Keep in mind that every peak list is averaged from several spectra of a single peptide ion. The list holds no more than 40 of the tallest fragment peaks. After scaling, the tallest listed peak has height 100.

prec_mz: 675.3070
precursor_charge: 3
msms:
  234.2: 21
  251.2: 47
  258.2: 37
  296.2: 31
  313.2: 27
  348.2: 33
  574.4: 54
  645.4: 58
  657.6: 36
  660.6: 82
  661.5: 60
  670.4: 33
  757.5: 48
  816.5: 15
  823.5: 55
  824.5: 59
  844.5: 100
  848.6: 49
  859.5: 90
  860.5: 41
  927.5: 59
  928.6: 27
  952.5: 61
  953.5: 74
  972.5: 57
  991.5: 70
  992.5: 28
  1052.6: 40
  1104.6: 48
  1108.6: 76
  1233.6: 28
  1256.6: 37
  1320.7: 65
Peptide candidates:
- LDQSPYSELM(ox)SSAHWEK, probability 85%
PTMs: oxidation on M10 | Monoisotopic mass: 2022.8993 Da | Matched intensity: 26% | Cleavages seen: 7 of 16
Interpreted peaks: {"670.4": "y5", "757.5": "y6", "844.5": "y7", "991.5": "y8", "1104.6": "y9", "1233.6": "y10", "1320.7": "y11", "992.5": "y8 isotope"}

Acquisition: Sample species: Zea mays. Fragmentation mode: HCD. Fragment tolerance: 0.5 m/z.